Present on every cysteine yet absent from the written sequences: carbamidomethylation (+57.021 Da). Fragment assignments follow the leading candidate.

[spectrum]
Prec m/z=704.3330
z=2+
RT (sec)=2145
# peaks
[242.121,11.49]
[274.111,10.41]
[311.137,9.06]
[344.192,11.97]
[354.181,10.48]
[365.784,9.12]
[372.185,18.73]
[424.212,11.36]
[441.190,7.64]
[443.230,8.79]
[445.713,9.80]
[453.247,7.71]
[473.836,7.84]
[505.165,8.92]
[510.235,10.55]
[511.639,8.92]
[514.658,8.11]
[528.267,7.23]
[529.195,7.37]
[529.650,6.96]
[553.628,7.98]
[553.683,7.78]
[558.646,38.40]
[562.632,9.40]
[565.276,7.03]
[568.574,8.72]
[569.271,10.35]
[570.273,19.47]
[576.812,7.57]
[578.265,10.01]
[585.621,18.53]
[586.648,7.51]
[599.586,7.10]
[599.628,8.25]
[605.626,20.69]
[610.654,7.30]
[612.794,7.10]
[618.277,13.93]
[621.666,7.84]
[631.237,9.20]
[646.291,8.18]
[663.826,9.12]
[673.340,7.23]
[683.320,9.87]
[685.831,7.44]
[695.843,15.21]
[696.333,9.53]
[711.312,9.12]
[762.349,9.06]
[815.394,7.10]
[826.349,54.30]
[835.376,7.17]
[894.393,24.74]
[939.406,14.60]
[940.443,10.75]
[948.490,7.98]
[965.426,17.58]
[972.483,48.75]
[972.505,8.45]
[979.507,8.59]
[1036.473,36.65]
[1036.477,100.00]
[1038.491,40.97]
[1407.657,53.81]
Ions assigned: a4 344.19 | b4-H2O 354.18 | b4 372.19 | internal-DM(ox)NQ 505.17 | y8-NH3^2+ 510.24 | y9^2+ 569.27 | y11-NH3^2+ 646.29 | y5 711.31 | y6-CH4SO 762.35 | y6 826.35 | y8-CH4SO 972.48 | y8 1036.48 | p 1407.66
Call: VGNTPLDM(ox)NQFR
Conf.: fairly confident
Alternatives: -
Molecular formula: C59H94N18O20S
Precursor error: -7.0 ppm
Bonds covered: 4 of 11
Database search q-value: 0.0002
Source protein: Peroxisomal carnitine O-octanoyltransferase (CROT, O19094)
Observed mass: 1406.651 Da
Stretches of unproven order: V1-N3, P5-L6, M8-R12

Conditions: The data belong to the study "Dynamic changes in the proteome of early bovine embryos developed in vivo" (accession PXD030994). Sample species: Bos taurus. The digesting enzyme was trypsin. Spectra from timsTOF Pro.